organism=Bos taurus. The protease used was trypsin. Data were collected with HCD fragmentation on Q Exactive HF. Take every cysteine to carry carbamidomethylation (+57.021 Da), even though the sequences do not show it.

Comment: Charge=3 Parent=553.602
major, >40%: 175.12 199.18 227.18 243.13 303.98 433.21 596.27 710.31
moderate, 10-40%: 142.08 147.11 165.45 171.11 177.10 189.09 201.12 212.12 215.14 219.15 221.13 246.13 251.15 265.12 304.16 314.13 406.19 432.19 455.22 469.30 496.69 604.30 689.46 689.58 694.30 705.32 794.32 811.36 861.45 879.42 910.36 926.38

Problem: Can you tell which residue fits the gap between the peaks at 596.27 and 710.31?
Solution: The residue mass of asparagine (N) is 114.04, which matches the gap of 114.04.

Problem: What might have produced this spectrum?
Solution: LLLEYTDTNYEER 0.99

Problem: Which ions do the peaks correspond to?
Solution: 199.18: a2, 596.27: y4, 433.21: y3, 243.13: int. LE, 175.12: y1, 227.18: b2, 710.31: y5, 304.16: y2, 215.14: int. LE-CO, 811.36: y6, 926.38: y7, 794.32: y6-NH3, 469.30: b4, 265.12: int. YT

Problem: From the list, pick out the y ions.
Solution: y1, y2, y3, y4, y5, y6 and y7.